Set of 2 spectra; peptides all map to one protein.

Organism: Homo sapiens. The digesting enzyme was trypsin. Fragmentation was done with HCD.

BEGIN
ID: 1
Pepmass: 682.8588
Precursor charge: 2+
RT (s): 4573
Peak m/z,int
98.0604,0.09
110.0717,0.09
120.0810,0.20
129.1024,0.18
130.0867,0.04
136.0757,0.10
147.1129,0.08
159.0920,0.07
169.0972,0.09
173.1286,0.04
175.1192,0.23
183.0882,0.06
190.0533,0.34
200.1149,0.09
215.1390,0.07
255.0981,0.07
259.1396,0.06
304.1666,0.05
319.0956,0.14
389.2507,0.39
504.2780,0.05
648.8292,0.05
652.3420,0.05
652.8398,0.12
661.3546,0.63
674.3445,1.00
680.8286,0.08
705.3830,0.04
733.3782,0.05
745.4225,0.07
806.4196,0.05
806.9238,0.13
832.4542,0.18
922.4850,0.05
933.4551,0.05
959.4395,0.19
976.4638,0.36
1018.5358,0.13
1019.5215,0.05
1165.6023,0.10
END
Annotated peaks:
imm. F 120.0810
imm. W 159.0920
y(1)+ 175.1192
b(1)+ 200.1149
int LT 215.1390
y(2)-NH3+ 259.1396
y(3)+ 389.2507
y(4)+ 504.2780
p-NH3++ 674.3445
a(5)+ 705.3830
b(5)+ 733.3782
y(6)+ 745.4225
y(7)+ 832.4542
b(7)-NH3+ 959.4395
b(7)+ 976.4638
y(8)+ 1018.5358
y(9)+ 1165.6023
Best hit: (carb)-RFWSLQDLTR (99%)

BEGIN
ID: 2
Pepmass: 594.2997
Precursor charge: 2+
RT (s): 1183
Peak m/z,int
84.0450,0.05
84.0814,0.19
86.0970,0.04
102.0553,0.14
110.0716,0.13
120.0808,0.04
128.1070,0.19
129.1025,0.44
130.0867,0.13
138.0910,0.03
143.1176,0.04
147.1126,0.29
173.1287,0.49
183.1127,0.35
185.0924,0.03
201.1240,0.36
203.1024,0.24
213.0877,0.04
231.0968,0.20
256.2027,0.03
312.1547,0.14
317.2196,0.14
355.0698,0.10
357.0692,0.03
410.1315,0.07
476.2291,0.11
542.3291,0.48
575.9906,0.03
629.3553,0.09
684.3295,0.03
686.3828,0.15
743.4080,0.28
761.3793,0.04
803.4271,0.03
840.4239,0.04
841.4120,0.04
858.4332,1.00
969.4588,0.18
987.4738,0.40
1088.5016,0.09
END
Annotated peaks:
imm. E-H2O 84.0450
imm. K-NH3 84.0814
imm. L/I 86.0970
imm. E 102.0553
y(1)-H2O+ 129.1025
y(1)-NH3+ 130.0867
y(1)+ 147.1126
a(2)+ 173.1287
b(2)-H2O+ 183.1127
int SP 185.0924
b(2)+ 201.1240
int TE-CO 203.1024
int TE-H2O 213.0877
int TE 231.0968
b(3)-H2O+ 312.1547
y(3)+ 317.2196
y(5)+ 542.3291
y(6)+ 629.3553
y(7)+ 686.3828
y(8)+ 743.4080
y(9)-H2O+ 840.4239
y(9)-NH3+ 841.4120
y(9)+ 858.4332
y(10)-H2O+ 969.4588
y(10)+ 987.4738
y(11)+ 1088.5016
Best hit: VTEN(deam)GGSPQGIK (99%)

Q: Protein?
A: Ras-responsive element-binding protein 1 (RREB1, Q92766).